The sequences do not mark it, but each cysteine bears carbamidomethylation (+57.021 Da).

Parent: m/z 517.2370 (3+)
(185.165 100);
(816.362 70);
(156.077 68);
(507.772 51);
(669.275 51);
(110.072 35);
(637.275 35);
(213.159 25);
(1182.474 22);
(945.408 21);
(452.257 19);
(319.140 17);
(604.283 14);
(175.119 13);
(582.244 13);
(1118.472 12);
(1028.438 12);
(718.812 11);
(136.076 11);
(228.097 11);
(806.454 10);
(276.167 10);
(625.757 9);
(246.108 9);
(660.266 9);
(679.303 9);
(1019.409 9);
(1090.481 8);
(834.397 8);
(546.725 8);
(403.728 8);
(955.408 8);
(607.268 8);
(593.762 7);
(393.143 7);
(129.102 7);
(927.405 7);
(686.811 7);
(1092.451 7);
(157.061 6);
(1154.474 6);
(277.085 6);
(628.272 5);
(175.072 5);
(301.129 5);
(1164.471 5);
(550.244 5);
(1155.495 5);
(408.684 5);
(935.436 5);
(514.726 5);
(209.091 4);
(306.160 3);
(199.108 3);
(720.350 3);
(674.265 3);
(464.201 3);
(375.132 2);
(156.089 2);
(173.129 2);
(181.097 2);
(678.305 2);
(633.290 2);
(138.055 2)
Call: IVSSAM[+15.9949]EPDREYH
Estimated probability: 0.99
Elemental formula: C65H100N18O24S
Theoretical neutral mass: 1548.6879 Da
Precursor mass error: +0.8 ppm
Explained intensity: 69%
Protein match: Complement factor H (CFH, P08603)
Organism: Homo sapiens
Precursor neutral mass: 1548.689 Da
Order taken from the database: P8-D9, R10-E11
Identified fragments:
185.165,a2
816.362,y6
156.077,y1
669.275,y11++
110.072,Imm-H
637.275,y11-CH4SO++
213.159,b2
945.408,y7
319.140,y2
604.283,y4
582.244,y9++
1028.438,y8-CH4SO
718.812,y12++
136.076,Imm-Y
228.097,internal-SSA-H2O
625.757,y10++
246.108,internal-SSA
660.266,y11-H2O++
546.725,y8++
593.762,y10-CH4SO++
393.143,internal-SSAM[+15.9949]
686.811,y12-CH4SO++
1092.451,y8
157.061,internal-SS-H2O
277.085,internal-M[+15.9949]E
175.072,internal-SS
301.129,y2-H2O
550.244,y9-CH4SO++
408.684,y6++
514.726,y8-CH4SO++
464.201,y7-H2O++

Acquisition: Sampled organism(s): Homo sapiens. The fragments were produced by HCD.